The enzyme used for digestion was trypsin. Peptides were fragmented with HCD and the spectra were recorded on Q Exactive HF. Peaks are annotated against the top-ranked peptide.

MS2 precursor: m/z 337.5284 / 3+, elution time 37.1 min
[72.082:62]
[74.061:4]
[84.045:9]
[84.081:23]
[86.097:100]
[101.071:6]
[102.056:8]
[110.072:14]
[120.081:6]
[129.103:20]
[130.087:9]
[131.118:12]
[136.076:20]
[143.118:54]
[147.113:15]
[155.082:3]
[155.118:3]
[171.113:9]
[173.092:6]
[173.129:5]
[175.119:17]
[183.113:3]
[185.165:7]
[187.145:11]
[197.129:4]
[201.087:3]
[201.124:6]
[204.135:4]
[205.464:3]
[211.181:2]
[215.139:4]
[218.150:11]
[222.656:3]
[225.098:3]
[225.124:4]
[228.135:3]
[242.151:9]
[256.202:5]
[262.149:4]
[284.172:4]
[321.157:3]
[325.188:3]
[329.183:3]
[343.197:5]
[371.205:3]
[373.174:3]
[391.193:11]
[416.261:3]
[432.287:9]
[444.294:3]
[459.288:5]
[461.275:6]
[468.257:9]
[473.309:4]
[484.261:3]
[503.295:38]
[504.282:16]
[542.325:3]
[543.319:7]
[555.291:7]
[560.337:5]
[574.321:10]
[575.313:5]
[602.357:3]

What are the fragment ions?
86.10 [imm(L/I)], 84.08 [imm(K-NH3)], 129.10 [y1-H2O], 147.11 [y1], 110.07 [imm(H)], 84.05 [imm(Q-NH3)], 242.15 [b2], 468.26 [y4], 130.09 [y1-NH3], 543.32 [b5], 555.29 [y5], 101.07 [imm(Q)], 343.20 [b3], 225.12 [b2-NH3], 284.17 [y2], 74.06 [y1 2+], 325.19 [b3-H2O], 371.21 [y3]

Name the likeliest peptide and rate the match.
{"LQTLSPSHK": 0.99}

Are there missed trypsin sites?
Zero missed sites.

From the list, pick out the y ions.
y1, y2, y3, y4 and y5.

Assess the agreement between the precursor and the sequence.
The calculated value is m/z 337.5258, and the resulting error is +7.6 ppm.

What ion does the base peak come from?
The peak at m/z 86.097 is the ion imm(L/I), which here means the immonium ion of leucine or isoleucine.